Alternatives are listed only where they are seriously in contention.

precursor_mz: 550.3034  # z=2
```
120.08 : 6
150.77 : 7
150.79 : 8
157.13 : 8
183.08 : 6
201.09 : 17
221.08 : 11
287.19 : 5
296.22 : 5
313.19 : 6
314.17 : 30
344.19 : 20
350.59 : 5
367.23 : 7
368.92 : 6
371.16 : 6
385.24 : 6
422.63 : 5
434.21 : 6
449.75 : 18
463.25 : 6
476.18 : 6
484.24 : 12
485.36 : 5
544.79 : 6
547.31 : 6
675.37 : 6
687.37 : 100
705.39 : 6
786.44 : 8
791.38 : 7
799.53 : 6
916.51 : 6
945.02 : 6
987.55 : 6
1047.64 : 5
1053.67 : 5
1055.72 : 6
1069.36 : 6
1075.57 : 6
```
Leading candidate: EALVPGSLEGK (prob. 0.90)
Modified residues: none; Source protein: Methyltransferase domain-containing protein (CHLRE_01g051000v5, A8HNF0)
Peak labels:
b(2)-H2O	183.08
b(2)	201.09
b(3)	314.17
y(7)(2+)	344.19
int(LVPG)	367.23
int(PGSLE)	484.24
y(7)	687.37
y(8)	786.44

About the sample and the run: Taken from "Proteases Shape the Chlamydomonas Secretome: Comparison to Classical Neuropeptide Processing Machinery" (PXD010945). Taxon: Chlamydomonas reinhardtii. The sample: material: soluble secretome of mating gametes; extract: SDS-PAGE gel slice, tryptic digest. Enzyme: trypsin. Spectra were acquired on Orbitrap Fusion.